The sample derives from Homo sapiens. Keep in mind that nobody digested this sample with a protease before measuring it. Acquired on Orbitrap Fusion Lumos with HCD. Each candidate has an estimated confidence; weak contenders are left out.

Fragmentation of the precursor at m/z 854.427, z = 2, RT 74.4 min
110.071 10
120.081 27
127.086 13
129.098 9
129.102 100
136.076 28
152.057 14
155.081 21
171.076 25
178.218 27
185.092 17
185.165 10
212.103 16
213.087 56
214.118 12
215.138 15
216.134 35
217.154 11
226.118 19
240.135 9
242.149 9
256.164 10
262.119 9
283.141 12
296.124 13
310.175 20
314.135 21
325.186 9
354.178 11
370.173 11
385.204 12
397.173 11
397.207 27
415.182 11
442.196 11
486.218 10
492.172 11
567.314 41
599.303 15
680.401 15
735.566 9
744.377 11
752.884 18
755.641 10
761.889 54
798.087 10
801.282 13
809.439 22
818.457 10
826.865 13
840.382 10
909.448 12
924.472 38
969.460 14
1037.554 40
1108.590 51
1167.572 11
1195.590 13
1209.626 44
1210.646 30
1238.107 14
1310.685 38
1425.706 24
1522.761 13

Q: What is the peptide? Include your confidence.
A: GGAPDTTALDELGLSKY
Certainty: confident
Runners-up: none

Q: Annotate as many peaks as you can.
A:
m/z 761.889: y14++
m/z 1108.590: y10+
m/z 1209.626: y11+
m/z 567.314: y5+
m/z 1037.554: y9+
m/z 1310.685: y12+
m/z 924.472: y8+
m/z 136.076: imm(Y)
m/z 397.207: y3+
m/z 1425.706: y13+
m/z 809.439: y7+
m/z 314.135: internal PDT
m/z 310.175: y2+
m/z 226.118: internal GAP
m/z 752.884: y14-H2O++
m/z 680.401: y6+
m/z 599.303: internal PDTTAL
m/z 1522.761: y14+
m/z 296.124: internal PDT-H2O
m/z 283.141: b4+
m/z 415.182: internal PDTT
m/z 486.218: internal PDTTA

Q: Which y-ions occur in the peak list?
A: y2, y3, y5, y6, y7, y8, y9, y10, y11, y12, y13 and y14.

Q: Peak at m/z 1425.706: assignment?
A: That peak, m/z 1425.706, is y13+: the last 13 residues (DTTALDELGLSKY), charge 1+.